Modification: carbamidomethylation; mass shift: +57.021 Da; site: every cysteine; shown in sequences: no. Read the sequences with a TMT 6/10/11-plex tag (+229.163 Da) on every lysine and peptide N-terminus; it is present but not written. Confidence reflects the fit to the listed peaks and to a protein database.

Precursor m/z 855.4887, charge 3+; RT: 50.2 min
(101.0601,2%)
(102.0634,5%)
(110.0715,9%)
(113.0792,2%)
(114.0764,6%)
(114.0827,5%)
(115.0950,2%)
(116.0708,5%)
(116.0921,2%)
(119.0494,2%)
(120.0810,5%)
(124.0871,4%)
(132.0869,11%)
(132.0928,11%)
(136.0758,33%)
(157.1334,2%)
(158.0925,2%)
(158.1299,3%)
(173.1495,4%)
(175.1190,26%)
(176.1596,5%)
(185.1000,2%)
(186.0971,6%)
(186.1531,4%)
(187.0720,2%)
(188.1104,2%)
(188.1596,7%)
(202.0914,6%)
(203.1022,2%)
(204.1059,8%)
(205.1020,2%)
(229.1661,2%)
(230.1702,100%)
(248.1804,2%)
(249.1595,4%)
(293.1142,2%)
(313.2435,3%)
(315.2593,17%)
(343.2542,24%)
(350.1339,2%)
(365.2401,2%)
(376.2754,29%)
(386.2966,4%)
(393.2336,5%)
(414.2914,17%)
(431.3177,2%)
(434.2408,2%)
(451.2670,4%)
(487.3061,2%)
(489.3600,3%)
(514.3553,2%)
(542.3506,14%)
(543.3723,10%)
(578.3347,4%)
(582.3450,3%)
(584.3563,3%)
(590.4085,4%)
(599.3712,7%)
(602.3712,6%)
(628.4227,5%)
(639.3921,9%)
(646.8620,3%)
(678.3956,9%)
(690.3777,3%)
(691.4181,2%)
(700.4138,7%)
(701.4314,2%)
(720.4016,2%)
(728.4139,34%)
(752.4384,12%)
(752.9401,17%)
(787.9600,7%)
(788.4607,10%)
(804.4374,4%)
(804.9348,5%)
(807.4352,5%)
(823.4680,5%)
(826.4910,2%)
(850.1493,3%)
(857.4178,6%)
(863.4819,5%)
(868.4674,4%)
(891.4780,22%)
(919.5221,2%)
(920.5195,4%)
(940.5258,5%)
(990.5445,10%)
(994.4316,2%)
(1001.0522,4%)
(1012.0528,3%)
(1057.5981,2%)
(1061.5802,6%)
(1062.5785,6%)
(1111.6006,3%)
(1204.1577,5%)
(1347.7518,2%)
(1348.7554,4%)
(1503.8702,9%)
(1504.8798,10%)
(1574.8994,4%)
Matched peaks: 230.17 is tag ion; 728.41 is b5; 136.08 is immonium Y; 175.12 is y1; 343.25 is b1; 891.48 is b6; 315.26 is a1; 752.94 is y10^2+ iso1; 414.29 is b2; 542.35 is b3; 752.44 is y10^2+; 990.54 is b7; 788.46 is y11^2+ iso1; 1504.88 is y10 iso1; 639.39 is y8^2+; 1503.87 is y10; 678.40 is y5; 599.37 is b4; 787.96 is y11^2+; 700.41 is a5; 1062.58 is b8 iso1; 1061.58 is b8; 940.53 is internal-PEKIEN; 863.48 is a6; 807.44 is y6; 1001.05 is b14^2+; 1574.90 is y11; 386.30 is a2; 920.52 is y7; 451.27 is y3; 582.35 is b4-NH3; 1012.05 is y15^2+; 1111.60 is y17^2+; 584.36 is internal-PEK; 826.49 is internal-PEKIE; 514.36 is a3; 434.24 is y3-NH3; 158.09 is y1-NH3; 1057.60 is b15^2+; 350.13 is internal-GEY; 487.31 is internal-EK; 187.07 is internal-GE; 293.11 is internal-EY
Top hit: LAQGEYVAPEKIENIYIR (0.99)
Molecular formula: C112[13C]8H192N26[15N]2O33
Calculated monoisotopic mass: 2563.4416 Da
Error: +1.1 ppm
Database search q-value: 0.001
Protein: Long-chain-fatty-acid--CoA ligase 6 (Acsl6, Q91WC3)
Location: 562-579
Taxon: Mus musculus
Measured neutral mass: 2563.444 Da

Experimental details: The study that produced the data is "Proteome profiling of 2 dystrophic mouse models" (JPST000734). The biological source of the sample is Mus musculus. Sample conditions: strain: C57BL/6 background; material: tibialis anterior muscle; health: mixed: healthy and Duchenne muscular dystrophy models; multiplexed genotypes: wild type, mdx, mdx52 (3 mice each); fraction: IEF fraction 67. The peptides come from proteins digested with trypsin. Instrument: Q Exactive, HCD.